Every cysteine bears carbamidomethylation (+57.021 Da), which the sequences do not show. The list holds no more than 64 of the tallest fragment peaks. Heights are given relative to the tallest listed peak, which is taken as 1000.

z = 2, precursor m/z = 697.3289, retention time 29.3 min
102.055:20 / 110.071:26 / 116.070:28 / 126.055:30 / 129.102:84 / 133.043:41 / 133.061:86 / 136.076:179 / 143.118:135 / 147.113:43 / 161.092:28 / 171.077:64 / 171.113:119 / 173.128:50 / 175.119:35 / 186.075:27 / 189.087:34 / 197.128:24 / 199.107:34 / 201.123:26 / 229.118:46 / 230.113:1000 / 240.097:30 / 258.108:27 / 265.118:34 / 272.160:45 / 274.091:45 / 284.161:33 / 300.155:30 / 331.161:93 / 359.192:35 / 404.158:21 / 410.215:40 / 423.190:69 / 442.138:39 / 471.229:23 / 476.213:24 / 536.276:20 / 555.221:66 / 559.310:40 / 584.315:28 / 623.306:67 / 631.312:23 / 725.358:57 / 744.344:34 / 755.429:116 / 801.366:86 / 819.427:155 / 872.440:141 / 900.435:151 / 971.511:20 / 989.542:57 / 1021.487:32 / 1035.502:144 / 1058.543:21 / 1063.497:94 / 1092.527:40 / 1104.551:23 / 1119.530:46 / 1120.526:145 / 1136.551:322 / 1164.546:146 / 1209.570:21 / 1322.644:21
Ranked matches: {"REGQLCGVYTPN": "almost certain"}
Calculated monoisotopic mass: 1392.6456 Da | Measured neutral mass: 1392.643 Da | Specificity: one end was not made by the enzyme | Residues the ladder does not order: R1-Q4
Interpreted peaks: 230.11 y2 | 1136.55 a10 | 136.08 Y immonium | 900.44 b8 | 1164.55 b10 | 1035.50 a9 | 872.44 a8 | 171.11 int(TP-CO) | 1063.50 b9 | 331.16 y3 | 801.37 b7 | 133.06 y1 | 133.04 C(cam) immonium | 265.12 int(YT) | 744.34 b6 | 199.11 int(TP) | 584.32 b5 | 476.21 y4-H2O | 471.23 b4 | 102.06 E immonium

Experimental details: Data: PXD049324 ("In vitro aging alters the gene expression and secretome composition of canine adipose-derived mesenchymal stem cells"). The sample material stems from Canis lupus familiaris. Conditions of this sample: strain: adipose-derived mesenchymal stem cells; material: secretome (conditioned culture medium); health: healthy donor; medium: serum-free DMEM low glucose, 48 h; extract: TCA/deoxycholate protein precipitation, trypsin digest. The peptides result from digestion with trypsin. The instrument was Q Exactive Plus.